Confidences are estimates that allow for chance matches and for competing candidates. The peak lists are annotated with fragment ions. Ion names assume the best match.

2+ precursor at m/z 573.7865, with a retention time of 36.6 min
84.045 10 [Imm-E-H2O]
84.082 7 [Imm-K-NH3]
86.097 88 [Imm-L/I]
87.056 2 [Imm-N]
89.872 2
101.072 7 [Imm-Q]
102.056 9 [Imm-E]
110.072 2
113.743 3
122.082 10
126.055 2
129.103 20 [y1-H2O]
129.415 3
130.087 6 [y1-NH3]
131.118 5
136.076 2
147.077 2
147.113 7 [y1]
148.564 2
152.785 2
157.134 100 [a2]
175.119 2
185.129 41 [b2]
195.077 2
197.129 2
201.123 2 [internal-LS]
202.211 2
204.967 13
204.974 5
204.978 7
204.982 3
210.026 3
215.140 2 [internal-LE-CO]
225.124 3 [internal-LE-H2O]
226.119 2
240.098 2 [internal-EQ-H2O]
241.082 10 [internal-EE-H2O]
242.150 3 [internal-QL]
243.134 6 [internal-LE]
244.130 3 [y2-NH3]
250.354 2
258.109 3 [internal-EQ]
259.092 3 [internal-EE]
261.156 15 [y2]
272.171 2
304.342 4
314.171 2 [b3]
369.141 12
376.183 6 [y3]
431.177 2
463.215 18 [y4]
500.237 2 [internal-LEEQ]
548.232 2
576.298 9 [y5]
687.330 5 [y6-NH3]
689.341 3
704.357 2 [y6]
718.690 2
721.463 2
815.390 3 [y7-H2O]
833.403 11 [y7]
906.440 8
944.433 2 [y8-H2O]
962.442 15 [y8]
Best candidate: ALEEQLSDNK 99%
Modifications: none | Chemical formula: C47H79N13O20 | Theoretical neutral mass: 1145.5564 Da | Precursor error: +1.8 ppm | Explained intensity: 79% | Stretches of unproven order: A1-L2

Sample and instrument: The protease here was trypsin. MS/MS acquired on Q Exactive.